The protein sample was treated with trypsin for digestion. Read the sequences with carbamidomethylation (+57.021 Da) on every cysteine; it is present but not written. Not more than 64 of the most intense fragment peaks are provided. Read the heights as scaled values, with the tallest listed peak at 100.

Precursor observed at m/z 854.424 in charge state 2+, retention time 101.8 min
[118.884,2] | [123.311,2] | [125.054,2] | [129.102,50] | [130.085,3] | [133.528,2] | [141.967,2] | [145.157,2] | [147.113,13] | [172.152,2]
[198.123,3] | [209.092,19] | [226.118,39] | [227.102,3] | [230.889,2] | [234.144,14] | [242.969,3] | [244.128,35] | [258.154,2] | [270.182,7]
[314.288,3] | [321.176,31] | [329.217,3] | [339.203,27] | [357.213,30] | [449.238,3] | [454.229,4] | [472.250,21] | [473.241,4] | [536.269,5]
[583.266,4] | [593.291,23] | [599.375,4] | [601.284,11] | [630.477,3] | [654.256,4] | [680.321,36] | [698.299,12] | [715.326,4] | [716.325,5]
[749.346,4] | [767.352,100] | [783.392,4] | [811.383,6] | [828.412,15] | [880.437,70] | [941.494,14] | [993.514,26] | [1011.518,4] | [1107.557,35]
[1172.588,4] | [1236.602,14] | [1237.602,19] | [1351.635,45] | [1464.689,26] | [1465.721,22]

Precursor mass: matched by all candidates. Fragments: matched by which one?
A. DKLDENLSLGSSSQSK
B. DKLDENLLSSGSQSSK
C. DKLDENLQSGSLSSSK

The answer is B. Counting the matched b and y ions gives 18 for A, 20 for B and 15 for C.

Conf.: 99%
Identified fragments: [(767.352, "y(8)+"), (880.437, "y(9)+"), (129.102, "y(1)-H2O+"), (1351.635, "y(13)+"), (226.118, "b(2)-H2O+"), (680.321, "y(7)+"), (244.128, "b(2)+"), (1107.557, "y(11)+"), (321.176, "y(3)+"), (357.213, "b(3)+"), (339.203, "b(3)-H2O+"), (993.514, "y(10)+"), (593.291, "y(6)+"), (1237.602, "y(12)+ M+1"), (828.412, "b(7)+"), (1236.602, "y(12)+"), (941.494, "b(8)+"), (234.144, "y(2)+"), (147.113, "y(1)+"), (698.299, "b(6)-NH3+"), (601.284, "b(5)+"), (811.383, "b(7)-NH3+"), (536.269, "y(5)+"), (715.326, "b(6)+"), (583.266, "b(5)-H2O+"), (749.346, "y(8)-H2O+"), (454.229, "b(4)-H2O+"), (1172.588, "b(11)+"), (329.217, "a(3)+"), (449.238, "y(4)+"), (227.102, "b(2)-NH3+"), (130.085, "y(1)-NH3+")]